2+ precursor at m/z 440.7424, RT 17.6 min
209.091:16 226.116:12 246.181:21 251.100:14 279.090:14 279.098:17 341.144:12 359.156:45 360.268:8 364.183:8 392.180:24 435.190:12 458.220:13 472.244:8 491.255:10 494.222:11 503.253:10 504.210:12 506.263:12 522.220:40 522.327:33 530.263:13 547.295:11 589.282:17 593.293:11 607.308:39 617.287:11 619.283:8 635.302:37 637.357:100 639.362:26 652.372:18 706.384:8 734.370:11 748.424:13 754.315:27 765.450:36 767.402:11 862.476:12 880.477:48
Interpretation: DKDYIVK
Probability: 0.99
Monoisotopic mass: 879.4702 Da; Mass error: +0.1 ppm; Matched intensity: 65%; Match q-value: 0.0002; Source protein: Protein translocase subunit SecA (secA, B8H392); Species: Caulobacter vibrioides
Peak assignments:
209.091 16 n/a
226.116 12 b2-H2O+
246.181 21 y2+
251.100 14 n/a
279.090 14 n/a
279.098 17 int(DY)
341.144 12 b3-H2O+
359.156 45 b3+
360.268 8 n/a
364.183 8 n/a
392.180 24 int(DYI)
435.190 12 n/a
458.220 13 n/a
472.244 8 n/a
491.255 10 n/a
494.222 11 a4+
503.253 10 n/a
504.210 12 b4-H2O+
506.263 12 n/a
522.220 40 b4+
522.327 33 y4+
530.263 13 n/a
547.295 11 n/a
589.282 17 n/a
593.293 11 n/a
607.308 39 a5+
617.287 11 b5-H2O+
619.283 8 n/a
635.302 37 b5+
637.357 100 y5+
639.362 26 n/a
652.372 18 n/a
706.384 8 n/a
734.370 11 b6+
748.424 13 y6-NH3+
754.315 27 n/a
765.450 36 y6+
767.402 11 n/a
862.476 12 n/a
880.477 48 parent+

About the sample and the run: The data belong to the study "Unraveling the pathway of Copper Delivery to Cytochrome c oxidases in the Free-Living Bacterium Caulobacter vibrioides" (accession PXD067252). Species sampled: Caulobacter vibrioides NA1000. Enzymatic digestion was performed using trypsin. Instrument of acquisition: timsTOF Pro.